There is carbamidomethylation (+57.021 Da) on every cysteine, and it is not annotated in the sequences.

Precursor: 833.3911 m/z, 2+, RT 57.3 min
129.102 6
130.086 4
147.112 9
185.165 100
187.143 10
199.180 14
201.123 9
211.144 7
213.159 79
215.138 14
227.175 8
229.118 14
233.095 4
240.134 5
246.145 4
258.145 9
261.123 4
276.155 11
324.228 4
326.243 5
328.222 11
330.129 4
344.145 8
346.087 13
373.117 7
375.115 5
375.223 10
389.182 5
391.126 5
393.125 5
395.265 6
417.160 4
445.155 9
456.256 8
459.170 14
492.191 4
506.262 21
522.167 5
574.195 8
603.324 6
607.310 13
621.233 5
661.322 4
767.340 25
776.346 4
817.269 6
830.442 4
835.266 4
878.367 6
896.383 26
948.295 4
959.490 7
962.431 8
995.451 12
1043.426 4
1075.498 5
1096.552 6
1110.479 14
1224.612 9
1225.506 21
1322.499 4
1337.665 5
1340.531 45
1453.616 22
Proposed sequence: VLIDDDVECTMVEK [99%]
Mods: only the fixed ones
Formula: C69H116N16O27S2
Error: +2.4 ppm
Intensity explained: 77%
Cleavages seen: 12 of 13
Source protein: Protein kinase C delta type (PRKCD, Q05655)
Residues: 385-398
Peak assignments: 129.10 -> y1-H2O; 130.09 -> y1-NH3; 147.11 -> y1; 185.17 -> a2; 199.18 -> int(LI-CO); 201.12 -> int(ID-CO); 213.16 -> b2; 227.18 -> int(LI); 229.12 -> int(ID); 233.10 -> int(TM); 258.15 -> y2-H2O; 276.16 -> y2; 326.24 -> b3; 330.13 -> int(DDV); 344.15 -> int(IDD); 346.09 -> int(DDD); 373.12 -> int(ECT-H2O); 375.12 -> int(CTM-H2O); 375.22 -> y3; 391.13 -> int(ECT); 393.13 -> int(CTM); 445.16 -> int(DDDV); 459.17 -> int(IDDD); 492.19 -> int(CTMV); 506.26 -> y4; 522.17 -> int(ECTM); 607.31 -> y5; 767.34 -> y6; 878.37 -> y7-H2O; 896.38 -> y7; 995.45 -> y8; 1110.48 -> y9; 1225.51 -> y10; 1340.53 -> y11; 1453.62 -> y12

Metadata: Taxon: Homo sapiens. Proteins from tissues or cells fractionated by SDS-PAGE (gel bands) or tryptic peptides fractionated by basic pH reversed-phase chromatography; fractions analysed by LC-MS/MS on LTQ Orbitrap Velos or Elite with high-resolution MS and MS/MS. Fragment ions were generated by HCD.